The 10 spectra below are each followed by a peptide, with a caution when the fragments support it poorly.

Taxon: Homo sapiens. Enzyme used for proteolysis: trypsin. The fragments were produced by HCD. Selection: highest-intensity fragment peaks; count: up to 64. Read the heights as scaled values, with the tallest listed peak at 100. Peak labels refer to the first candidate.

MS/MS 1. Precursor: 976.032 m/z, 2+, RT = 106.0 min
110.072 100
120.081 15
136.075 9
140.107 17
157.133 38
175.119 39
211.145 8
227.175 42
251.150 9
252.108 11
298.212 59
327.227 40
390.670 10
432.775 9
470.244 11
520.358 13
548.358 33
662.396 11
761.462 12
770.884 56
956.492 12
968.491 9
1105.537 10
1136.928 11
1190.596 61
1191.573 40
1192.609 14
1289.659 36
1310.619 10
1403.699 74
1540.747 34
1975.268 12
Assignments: y1 +R 175.119, y4 +SAH 470.244, y8 956.492, y10 +SF 1190.596, y11 +V 1289.659, y12 +N 1403.699, y13 +H 1540.747, y13²⁺ 770.884, b2 +LL 227.175, b3 +A 298.212, b5 +LH 548.358, b6 +N 662.396, b7 +V 761.462, a5 520.358, internal LH 251.150, internal HN 252.108, imm H 110.072, imm F 120.081
Top candidate: LLALHNVSFMELLSAHR
Probability: 0.99

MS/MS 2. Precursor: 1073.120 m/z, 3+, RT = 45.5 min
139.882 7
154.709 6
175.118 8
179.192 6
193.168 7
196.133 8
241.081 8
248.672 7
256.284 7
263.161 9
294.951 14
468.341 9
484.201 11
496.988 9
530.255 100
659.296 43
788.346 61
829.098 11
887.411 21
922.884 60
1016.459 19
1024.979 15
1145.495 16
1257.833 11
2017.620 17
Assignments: y1 +R 175.118, y4 +PEE 530.255, y5 +E 659.296, y6 +E 788.346, y7 +V 887.411, y8 +E 1016.459, y9 +E 1145.495, y15²⁺ 922.884, internal EPQE 484.201
Top candidate: YQ(+0.98)DEVFGGFVTEPQEESEEEVEEPEER
Probability: 0.60
Other possibilities: YQDEVFGGFVTEPQEESEEEVEEPEER as its M+1 isotope (0.30)

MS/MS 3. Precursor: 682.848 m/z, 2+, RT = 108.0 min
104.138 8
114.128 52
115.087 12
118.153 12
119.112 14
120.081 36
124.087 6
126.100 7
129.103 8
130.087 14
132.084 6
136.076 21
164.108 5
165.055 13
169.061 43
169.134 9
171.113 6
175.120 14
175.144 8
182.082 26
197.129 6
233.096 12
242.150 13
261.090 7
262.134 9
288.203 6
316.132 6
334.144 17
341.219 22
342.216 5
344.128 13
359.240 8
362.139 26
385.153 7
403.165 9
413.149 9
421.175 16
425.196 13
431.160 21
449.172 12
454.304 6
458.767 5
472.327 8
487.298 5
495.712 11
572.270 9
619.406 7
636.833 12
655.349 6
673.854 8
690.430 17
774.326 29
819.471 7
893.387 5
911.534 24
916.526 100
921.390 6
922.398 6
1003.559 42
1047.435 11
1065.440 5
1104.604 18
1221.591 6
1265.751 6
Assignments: y1 +R 175.120, y2 +L 288.203, y3 +A 359.240, y4 +L 472.327, y6 +AF 690.430, y7 +E 819.471, y8 +P 916.526, y8²⁺ 458.767, y9 +S 1003.559, y10 +T 1104.604, b2 +(+42.01)-MS 261.090, b3 +T 362.139, b4 +S 449.172, y3-NH3 342.216, b3-H2O 344.128, b4-H2O 431.160, a2 233.096, a3 334.144, a4 421.175, imm F 120.081
Top candidate: (+42.01)-MSTSPEAFLALR
Probability: 0.99

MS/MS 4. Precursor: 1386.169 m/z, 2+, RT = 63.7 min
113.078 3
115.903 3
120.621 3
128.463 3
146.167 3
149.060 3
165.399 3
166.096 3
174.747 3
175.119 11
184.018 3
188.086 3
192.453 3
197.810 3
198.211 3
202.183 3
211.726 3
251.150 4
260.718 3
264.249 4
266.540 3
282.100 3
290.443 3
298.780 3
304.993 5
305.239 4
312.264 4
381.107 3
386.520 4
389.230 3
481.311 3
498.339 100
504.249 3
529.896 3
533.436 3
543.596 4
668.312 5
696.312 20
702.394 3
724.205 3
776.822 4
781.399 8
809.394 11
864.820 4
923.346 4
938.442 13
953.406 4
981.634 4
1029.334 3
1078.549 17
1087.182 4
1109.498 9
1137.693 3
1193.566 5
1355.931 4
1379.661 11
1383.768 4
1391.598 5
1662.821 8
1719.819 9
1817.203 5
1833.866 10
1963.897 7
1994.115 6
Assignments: y1 +R 175.119, y4 +PLI 498.339, y9 1078.549, y10 +D 1193.566, y12 +SV 1379.661, y15 +PSV 1662.821, y17 +NG 1833.866, b6 696.312, b7 +L 809.394, b8 +E 938.442, b10 +NG 1109.498, y4-NH3 481.311, a6 668.312, a7 781.399, internal HL 251.150
Top candidate: IQGMEHLENGPSVSVDYNTSDPLIR
Probability: 0.90

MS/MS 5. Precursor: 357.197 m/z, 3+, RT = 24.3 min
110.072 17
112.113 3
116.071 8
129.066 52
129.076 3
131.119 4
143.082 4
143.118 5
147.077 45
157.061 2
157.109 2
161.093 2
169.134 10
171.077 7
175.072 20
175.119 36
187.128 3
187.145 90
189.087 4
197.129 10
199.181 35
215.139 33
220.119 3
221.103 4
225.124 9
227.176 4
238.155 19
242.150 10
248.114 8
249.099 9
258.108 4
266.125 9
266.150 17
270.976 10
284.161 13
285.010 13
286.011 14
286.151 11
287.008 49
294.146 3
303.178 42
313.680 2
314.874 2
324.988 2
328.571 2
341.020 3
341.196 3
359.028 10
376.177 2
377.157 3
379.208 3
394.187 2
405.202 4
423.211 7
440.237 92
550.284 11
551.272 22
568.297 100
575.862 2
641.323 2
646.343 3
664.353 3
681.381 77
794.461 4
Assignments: y1 +R 175.119, y2 +Q 303.178, y3 +H 440.237, y4 +Q 568.297, y5 +I 681.381, y5²⁺ 341.196, y6 +L 794.461, b2 +SS 175.072, y1-H2O 157.109, y2-NH3 286.151, y3-NH3 423.211, y4-H2O 550.284, y4-NH3 551.272, y5-NH3 664.353, b2-H2O 157.061, b3-H2O 258.108, a2 147.077, internal ST-CO 161.093, internal ST-H2O 171.077, internal TL-CO 187.145, internal ST 189.087, internal TL-H2O 197.129, internal LI-CO 199.181, internal TL 215.139, internal LI 227.176, internal IQ 242.150, internal QH 266.125, internal IQH 379.208, internal QHQ 394.187, imm H 110.072
Top candidate: SSTLIQHQR
Probability: 0.90
Other possibilities: SSTLLQHQR (0.10)

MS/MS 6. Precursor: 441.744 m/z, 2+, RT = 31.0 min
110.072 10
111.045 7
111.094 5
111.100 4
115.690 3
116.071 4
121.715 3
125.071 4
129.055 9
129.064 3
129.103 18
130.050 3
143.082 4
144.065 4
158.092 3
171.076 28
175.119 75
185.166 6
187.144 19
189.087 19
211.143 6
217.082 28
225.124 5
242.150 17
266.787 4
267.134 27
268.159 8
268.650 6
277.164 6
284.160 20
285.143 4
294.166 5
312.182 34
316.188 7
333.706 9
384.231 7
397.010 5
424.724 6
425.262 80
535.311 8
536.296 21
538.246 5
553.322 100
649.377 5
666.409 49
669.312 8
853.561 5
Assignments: y1 +R 175.119, y2 +H 312.182, y3 +L 425.262, y4 +Q 553.322, y4²⁺ 277.164, y5 +L 666.409, y5²⁺ 333.706, y6²⁺ +T 384.231, b2 +N(+0.98)T 217.082, y1-NH3 158.092, y2-H2O 294.166, y4-H2O 535.311, y4-NH3 536.296, y4-NH3²⁺ 268.650, y5-NH3 649.377, a2 189.087, internal LQ 242.150, imm H 110.072
Top candidate: N(+0.98)TLQLHR
Probability: 0.99

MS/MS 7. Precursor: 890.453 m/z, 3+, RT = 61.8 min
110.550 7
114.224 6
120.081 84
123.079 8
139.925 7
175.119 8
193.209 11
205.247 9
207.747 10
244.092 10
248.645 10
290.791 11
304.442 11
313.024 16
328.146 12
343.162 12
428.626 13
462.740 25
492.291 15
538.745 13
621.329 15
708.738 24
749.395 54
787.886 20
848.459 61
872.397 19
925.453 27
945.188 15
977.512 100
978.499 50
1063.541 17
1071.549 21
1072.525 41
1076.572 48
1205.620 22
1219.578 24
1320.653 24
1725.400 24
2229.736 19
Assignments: y1 +R 175.119, y4 +GFL 492.291, y5 +E 621.329, y6 +Q 749.395, y7 +V 848.459, y8 +E 977.512, y9 +V 1076.572, y10 +E 1205.620, y11 +N(+0.98) 1320.653, b8-NH3 925.453, b8-H2O²⁺ 462.740, b9-H2O 1071.549, b9-NH3 1072.525, b10-NH3 1219.578, imm F 120.081
Top candidate: QPFTHFLAFFLN(+0.98)EVEVQEGFLR
Probability: 0.60
Other possibilities: QPFTHFLAFFLNEVEVQEGFLR as its M+1 isotope (0.25)

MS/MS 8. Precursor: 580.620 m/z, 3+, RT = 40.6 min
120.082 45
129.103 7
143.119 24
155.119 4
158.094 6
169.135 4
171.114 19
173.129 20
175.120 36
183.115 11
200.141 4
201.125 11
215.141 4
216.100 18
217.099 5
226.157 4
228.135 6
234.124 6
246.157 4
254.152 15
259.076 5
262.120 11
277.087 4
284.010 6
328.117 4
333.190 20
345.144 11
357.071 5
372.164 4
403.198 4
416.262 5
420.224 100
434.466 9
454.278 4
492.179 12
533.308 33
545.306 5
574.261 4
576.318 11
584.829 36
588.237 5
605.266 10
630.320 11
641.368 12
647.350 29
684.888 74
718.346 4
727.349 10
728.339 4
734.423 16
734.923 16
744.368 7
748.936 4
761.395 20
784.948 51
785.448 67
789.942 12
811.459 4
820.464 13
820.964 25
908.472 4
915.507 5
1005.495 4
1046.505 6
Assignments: y1 +R 175.120, y2 +A 246.157, y3 +S 333.190, y4 +S 420.224, y5 +L 533.308, y6 +N 647.350, y7 +N 761.395, y8 +F 908.472, b2 +TN 216.100, b3 +E 345.144, b4 +M(+15.99) 492.179, b5 +L 605.266, b6 +L 718.346, y1-NH3 158.094, y4-NH3 403.198, y6-NH3 630.320, y7-NH3 744.368, b3-NH3 328.117, b5-NH3 588.237, internal LS-CO 173.129, internal LS-H2O 183.115, internal LN-CO 200.141, internal LS 201.125, internal LN 228.135, internal NF-CO 234.124, internal EM(+15.99)-H2O 259.076, internal NF 262.120, internal EM(+15.99) 277.087, imm F 120.082
Top candidate: TNEM(+15.99)LLNFNNLSSAR
Probability: 0.99

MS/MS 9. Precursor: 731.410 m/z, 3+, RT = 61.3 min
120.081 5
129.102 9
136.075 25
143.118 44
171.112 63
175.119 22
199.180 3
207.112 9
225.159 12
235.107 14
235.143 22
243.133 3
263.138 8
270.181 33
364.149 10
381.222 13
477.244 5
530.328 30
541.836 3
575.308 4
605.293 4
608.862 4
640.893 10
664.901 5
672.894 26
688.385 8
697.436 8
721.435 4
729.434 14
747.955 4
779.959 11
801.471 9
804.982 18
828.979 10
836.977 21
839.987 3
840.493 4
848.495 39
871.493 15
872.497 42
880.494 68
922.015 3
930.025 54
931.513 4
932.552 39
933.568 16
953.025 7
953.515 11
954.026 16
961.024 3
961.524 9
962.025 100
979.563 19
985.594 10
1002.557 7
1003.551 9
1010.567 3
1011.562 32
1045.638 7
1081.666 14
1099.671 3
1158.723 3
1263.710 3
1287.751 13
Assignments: y1 +R 175.119, y11²⁺ 608.862, y12²⁺ +Q 672.894, y13²⁺ +I 729.434, y14²⁺ +T 779.959, y15²⁺ +N 836.977, y16²⁺ +S 880.494, y17²⁺ +Y 962.025, y18²⁺ +V 1011.562, b2 +AV 171.112, b3 +V 270.181, y12-CH4SO²⁺ 640.893, y13-CH4SO²⁺ 697.436, y14-CH4SO²⁺ 747.955, y15-CH4SO²⁺ 804.982, y16-CH4SO²⁺ 848.495, y16-H2O²⁺ 871.493, y17-CH4SO²⁺ 930.025, y17-H2O²⁺ 953.025, y17-NH3²⁺ 953.515, y18-CH4SO²⁺ 979.563, y18-H2O²⁺ 1002.557, a2 143.118, internal VY-CO 235.143, internal VY 263.138, imm Y 136.075
Top candidate: AVVYSNTIQSIIAIIRAM(+15.99)GR
Probability: 0.90

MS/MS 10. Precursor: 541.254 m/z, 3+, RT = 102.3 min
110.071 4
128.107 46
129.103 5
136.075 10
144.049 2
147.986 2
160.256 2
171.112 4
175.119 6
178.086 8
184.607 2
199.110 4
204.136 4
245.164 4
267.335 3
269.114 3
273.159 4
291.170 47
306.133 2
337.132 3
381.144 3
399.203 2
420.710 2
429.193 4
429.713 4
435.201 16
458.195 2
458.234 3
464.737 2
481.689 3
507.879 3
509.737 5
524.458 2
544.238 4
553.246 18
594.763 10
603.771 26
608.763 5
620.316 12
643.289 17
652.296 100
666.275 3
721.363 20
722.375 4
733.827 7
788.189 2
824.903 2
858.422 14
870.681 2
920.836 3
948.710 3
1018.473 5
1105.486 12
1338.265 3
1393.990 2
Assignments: y1 +R 175.119, y5 620.316, y6 +T 721.363, y7 +H 858.422, y7²⁺ 429.713, y9 +SC(+57.02) 1105.486, y9²⁺ 553.246, y10²⁺ +T 603.771, y11²⁺ +P 652.296, y11³⁺ 435.201, y12²⁺ +Y 733.827, y7-H2O²⁺ 420.710, y9-H2O²⁺ 544.238, y10-H2O²⁺ 594.763, y11-H2O²⁺ 643.289, a1 128.107, a2 291.170, imm H 110.071, imm Y 136.075
Top candidate: (+42.01)-LYPTSC(+57.02)HTAC(+57.02)TLR
Probability: 0.99